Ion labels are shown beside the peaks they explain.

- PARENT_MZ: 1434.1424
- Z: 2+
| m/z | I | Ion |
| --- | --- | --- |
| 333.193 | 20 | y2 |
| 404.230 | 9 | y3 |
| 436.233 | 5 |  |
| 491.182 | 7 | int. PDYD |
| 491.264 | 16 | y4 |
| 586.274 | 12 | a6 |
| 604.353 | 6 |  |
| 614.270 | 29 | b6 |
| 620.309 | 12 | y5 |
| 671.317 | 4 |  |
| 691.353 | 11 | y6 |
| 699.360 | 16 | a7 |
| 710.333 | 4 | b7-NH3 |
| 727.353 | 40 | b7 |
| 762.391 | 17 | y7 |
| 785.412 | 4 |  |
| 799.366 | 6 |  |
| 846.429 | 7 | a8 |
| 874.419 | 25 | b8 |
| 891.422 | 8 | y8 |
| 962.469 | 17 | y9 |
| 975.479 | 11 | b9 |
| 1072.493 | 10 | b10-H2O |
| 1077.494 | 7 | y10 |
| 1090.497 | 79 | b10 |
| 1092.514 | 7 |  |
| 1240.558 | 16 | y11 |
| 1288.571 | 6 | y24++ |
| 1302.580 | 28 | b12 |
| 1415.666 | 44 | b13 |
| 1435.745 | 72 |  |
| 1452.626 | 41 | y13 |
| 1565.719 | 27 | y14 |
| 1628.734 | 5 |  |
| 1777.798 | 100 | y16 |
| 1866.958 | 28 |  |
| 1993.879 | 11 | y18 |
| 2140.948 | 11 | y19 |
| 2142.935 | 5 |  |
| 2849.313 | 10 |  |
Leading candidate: YQGAGHLFTDPDLPDYDAEAAESAWK [near certain, 99%]
Formula: C129H179N31O44
Mass error: -0.7 ppm
Matched intensity: 81%
Measured neutral mass: 2866.270 Da
Residues the ladder does not order: Y1-Q2, G3-H6, P11-D12, P14-D15, W25-K26

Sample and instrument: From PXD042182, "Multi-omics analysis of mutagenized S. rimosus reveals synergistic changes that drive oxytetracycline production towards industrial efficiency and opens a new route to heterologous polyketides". Derived from Streptomyces rimosus subsp. rimosus. Experimental condition: material: cells. The digestion used trypsin. Acquisition was done on Q Exactive HF. Charge deconvolution was applied to those fragments whose charge was readable.